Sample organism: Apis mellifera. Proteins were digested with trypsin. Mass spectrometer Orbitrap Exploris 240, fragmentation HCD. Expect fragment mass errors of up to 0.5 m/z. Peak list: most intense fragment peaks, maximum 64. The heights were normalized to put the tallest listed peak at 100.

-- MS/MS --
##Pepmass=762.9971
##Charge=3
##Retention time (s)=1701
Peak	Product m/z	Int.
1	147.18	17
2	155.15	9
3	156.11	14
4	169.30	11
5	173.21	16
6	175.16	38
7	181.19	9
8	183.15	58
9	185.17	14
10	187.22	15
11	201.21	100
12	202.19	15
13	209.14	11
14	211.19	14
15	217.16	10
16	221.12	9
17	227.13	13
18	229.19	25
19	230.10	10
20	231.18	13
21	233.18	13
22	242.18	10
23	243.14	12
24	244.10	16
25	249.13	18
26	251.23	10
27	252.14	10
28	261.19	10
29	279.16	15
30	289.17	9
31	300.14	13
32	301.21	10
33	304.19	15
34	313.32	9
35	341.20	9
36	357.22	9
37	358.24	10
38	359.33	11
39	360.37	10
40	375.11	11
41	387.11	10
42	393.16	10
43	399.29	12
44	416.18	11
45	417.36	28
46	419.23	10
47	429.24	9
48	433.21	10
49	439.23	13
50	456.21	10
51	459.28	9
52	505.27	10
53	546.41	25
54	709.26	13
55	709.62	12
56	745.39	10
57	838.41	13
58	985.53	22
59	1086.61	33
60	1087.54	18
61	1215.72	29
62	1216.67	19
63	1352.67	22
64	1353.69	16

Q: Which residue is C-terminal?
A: Arginine, symbol R.

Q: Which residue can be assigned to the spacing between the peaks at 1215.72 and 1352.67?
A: The residue mass of histidine (H) is 137.06, which matches the gap of 136.95.

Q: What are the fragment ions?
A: 175.16 y1, 304.19 y2, 417.36 y3, 546.41 y4, 838.41 y6, 985.53 y7, 1086.61 y8, 1215.72 y9, 1352.67 y10, 229.19 b2, 399.29 y3-H2O, 211.19 b2-H2O, 201.21 a2, 1087.54 y8 13C, 1216.67 y9 13C, 1353.69 y10 13C

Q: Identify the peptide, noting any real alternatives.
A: EVYDNENAHETFEYELER
Probability: 0.99